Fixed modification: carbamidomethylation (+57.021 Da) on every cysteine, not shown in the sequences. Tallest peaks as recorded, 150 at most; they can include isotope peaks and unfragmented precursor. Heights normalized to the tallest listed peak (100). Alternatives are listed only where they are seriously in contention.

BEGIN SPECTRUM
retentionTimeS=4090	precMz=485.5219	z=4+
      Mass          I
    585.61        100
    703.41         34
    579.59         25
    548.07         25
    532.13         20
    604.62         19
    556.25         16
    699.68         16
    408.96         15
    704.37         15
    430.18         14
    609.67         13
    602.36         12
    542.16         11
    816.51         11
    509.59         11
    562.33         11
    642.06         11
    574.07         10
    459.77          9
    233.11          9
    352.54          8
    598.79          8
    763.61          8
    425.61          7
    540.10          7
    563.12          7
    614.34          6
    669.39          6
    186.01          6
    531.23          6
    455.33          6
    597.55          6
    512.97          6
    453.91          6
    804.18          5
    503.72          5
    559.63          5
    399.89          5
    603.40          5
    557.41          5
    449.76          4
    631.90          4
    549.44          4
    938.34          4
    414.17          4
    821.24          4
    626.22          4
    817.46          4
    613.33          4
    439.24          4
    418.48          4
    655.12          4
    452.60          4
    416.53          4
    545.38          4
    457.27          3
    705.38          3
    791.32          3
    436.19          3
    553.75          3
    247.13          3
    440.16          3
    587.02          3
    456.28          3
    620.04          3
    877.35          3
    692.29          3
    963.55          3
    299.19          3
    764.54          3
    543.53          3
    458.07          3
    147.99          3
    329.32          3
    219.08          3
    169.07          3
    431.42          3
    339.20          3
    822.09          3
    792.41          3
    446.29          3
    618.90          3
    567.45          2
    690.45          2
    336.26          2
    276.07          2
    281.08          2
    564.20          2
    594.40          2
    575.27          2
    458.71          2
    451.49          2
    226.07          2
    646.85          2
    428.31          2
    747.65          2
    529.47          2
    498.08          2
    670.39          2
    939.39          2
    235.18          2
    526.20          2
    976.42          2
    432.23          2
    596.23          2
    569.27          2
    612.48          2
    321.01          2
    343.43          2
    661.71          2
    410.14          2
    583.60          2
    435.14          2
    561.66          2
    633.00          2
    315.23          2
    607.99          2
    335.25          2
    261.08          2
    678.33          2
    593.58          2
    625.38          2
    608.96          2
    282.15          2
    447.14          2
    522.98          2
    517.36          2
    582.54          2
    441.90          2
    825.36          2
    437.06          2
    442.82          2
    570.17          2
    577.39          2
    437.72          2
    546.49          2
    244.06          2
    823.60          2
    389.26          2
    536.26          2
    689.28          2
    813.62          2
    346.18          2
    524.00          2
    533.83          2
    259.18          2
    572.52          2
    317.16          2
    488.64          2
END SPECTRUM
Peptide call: GKLDKDGYVFITGRIKE (prob. 99%)
Modifications: none | Error: +0.5 ppm | Bonds covered: 13 of 16 | Organism: Schizosaccharomyces pombe | Residues whose order the peaks leave open: G1-K2, G7-Y8, R14-I15
Interpreted peaks:
  147.99 y1
  276.07 y2
  299.19 b3
  352.54 y6^2
  408.96 y7^2
  414.17 b4
  430.18 b8-H2O^2
  509.59 y13^3
  532.13 y9^2
  545.38 y4
  548.07 y14^3
  562.33 b10^2
  585.61 y15^3
  602.36 y5
  603.40 y5+i
  604.62 y10-H2O^2
  642.06 y11^2
  699.68 y12^2
  703.41 y6
  704.37 y6+i
  816.51 y7
  817.46 y7+i
  963.55 y8
  976.42 b9

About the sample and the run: The sample under study is from Schizosaccharomyces pombe OY26. Recorded for this sample: strain: oy26; material: whole cell lysate; extract: in-gel digest with GluC. Digested with Glu-C. Fragmentation by CID; spectra measured on LTQ Orbitrap Elite. Fragment tolerance: 0.5 m/z.